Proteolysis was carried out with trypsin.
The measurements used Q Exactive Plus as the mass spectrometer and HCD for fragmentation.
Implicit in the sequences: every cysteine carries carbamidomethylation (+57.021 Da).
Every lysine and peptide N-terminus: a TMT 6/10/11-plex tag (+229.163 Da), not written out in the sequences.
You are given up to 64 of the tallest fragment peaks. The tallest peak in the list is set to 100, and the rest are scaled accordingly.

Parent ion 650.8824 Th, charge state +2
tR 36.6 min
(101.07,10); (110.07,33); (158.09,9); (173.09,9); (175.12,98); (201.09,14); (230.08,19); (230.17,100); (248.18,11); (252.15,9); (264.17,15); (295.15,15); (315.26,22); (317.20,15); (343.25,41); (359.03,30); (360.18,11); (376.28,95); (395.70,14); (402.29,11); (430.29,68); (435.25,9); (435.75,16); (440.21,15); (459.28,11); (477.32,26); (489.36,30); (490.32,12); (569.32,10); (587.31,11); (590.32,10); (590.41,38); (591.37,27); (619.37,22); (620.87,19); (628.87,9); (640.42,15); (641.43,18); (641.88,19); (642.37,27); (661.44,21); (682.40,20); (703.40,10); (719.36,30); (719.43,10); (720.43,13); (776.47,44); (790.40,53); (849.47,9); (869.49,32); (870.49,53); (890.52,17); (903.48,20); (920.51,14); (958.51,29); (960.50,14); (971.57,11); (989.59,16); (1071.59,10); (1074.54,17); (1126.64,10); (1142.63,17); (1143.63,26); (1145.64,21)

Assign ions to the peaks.
175.12 (y1) | 569.32 (y5) | 682.40 (y6) | 958.51 (y8) | 343.25 (b1) | 490.32 (b2) | 619.37 (b3) | 890.52 (b6) | 989.59 (b7) | 1126.64 (b8) | 158.09 (y1-NH3) | 295.15 (y2-NH3) | 971.57 (b7-H2O) | 315.26 (a1) | 591.37 (a3) | 641.88 (prec-H2O(2+)) | 642.37 (prec-NH3(2+)) | 110.07 (imm H) | 230.17 (whole tag)

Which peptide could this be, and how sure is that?
LFELGTVHR - 0.99

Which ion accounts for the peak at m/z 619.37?
For m/z 619.37, the assignment is b3: the first 3 residues (LFE), charge 1+.

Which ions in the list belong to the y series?
y1, y5, y6 and y8.

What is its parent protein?
Threonine--tRNA ligase (thrS, A0ABX6NJM7), residues 354 to 362.

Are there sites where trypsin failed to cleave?
Count: 0.